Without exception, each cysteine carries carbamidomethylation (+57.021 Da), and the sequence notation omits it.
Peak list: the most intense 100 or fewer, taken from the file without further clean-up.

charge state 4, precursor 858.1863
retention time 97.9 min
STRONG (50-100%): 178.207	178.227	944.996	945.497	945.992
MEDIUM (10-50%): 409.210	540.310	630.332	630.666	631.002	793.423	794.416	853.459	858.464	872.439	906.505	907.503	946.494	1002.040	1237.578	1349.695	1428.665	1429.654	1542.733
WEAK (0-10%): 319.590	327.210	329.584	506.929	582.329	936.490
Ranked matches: {"DKPNPQLIYDDEIPSLK[GG]IEDTVFHVFDK": "toss-up, 60%", "other": "toss-up, 40%"}
Peak annotations: 409.210 = y3, 630.332 = y15+++, 630.666 = y15+++ isotope, 631.002 = y15+++ 2nd isotope, 793.423 = b7, 906.505 = b8, 907.503 = b8 isotope, 936.490 = y15-NH3++, 944.996 = y15++, 945.497 = y15++ isotope, 945.992 = y15++ 2nd isotope, 946.494 = y15++ 3rd isotope, 1428.665 = b12

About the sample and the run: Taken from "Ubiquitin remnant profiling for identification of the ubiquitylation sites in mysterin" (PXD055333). The sample was taken from Homo sapiens. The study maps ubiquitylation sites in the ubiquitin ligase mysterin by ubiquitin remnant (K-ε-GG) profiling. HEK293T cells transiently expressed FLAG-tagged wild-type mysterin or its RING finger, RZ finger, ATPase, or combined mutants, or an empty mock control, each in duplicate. Proteins were subjected to digestion with trypsin. Precursors were fragmented using HCD; instrument: Orbitrap Fusion Lumos.